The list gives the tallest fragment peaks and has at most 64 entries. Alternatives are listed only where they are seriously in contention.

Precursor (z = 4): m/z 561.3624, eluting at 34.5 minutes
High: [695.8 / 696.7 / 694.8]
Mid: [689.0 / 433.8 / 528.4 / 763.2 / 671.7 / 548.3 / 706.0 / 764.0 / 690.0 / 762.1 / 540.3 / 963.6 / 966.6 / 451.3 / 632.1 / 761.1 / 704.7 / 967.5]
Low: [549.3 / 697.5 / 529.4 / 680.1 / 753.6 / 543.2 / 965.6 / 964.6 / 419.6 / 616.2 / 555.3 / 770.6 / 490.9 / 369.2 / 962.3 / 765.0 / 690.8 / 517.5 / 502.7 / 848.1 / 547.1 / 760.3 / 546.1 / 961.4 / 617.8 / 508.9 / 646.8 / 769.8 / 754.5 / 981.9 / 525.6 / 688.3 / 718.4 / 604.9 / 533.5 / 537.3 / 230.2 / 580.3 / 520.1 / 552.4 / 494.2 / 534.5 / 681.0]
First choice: (+304.21)-K(+304.21)EPAVEK(+304.21)PK(+304.21), probability 99%
Calculated mass: 2241.4203 Da | Matched intensity: 13% | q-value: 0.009
Peaks accounted for: 433.8 b(2)^2+; 451.3 y(1); 548.3 y(2); 555.3 y(4)^2+; 689.0 y(7)^2+; 753.6 y(8)^2+; 848.1 b(7)^2+

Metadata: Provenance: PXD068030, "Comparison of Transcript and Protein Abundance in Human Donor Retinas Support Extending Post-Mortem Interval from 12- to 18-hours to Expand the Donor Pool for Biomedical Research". organism=Homo sapiens. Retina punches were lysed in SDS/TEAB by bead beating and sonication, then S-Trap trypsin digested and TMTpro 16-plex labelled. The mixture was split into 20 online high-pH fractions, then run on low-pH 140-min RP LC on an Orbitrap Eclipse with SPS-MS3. Sample details: material: retina (macular punch inferior to fovea); mixed in multiplex: post-mortem interval 12 h and 18 h, 7 donors; fraction: high pH fraction 24% acetonitrile. The proteins underwent trypsin digestion. The fragmentation method was CID, and the measurements were made on Orbitrap Eclipse. Fragment m/z values are accurate only to about 0.5.